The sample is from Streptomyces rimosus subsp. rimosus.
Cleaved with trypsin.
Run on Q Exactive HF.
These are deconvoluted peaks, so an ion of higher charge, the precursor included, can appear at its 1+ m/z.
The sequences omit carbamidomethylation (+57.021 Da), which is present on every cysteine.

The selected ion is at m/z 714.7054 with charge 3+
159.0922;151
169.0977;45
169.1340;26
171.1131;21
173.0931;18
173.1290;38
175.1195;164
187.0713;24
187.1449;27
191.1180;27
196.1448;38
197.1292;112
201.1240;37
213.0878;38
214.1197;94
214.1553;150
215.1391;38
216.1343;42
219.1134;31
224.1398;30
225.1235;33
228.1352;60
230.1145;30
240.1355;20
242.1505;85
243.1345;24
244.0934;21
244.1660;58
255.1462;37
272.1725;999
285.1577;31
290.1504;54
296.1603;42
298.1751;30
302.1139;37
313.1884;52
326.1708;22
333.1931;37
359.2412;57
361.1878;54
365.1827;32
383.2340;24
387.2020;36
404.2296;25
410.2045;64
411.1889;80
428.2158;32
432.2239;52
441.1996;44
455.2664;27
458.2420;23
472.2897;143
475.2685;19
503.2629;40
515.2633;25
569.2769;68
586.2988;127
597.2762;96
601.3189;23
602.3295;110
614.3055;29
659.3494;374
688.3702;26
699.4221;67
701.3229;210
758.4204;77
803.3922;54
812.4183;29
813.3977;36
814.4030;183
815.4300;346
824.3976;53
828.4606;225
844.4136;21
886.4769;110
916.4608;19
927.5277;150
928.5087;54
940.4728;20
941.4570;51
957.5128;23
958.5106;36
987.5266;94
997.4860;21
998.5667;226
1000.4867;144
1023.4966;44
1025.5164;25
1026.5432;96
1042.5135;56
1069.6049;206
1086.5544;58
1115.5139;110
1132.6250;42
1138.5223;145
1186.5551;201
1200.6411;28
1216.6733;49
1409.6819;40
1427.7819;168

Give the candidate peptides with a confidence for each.
SKPDLDGVETLTAGVGGADALR
How sure: 99%

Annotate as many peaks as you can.
175.1195 y1
214.1197 GVG internal
216.1343 b2
228.1352 AGV internal
230.1145 TAG internal
244.0934 GAD internal
285.1577 AGVG internal
296.1603 b3-NH3
313.1884 b3
326.1708 PDL internal
359.2412 y3
410.2045 b4-H2O
411.1889 b4-NH3
428.2158 b4
441.1996 PDLD internal
602.3295 y6
659.3494 y7
758.4204 y8
812.4183 b8
886.4769 y10
941.4570 b9
987.5266 y11
1042.5135 b10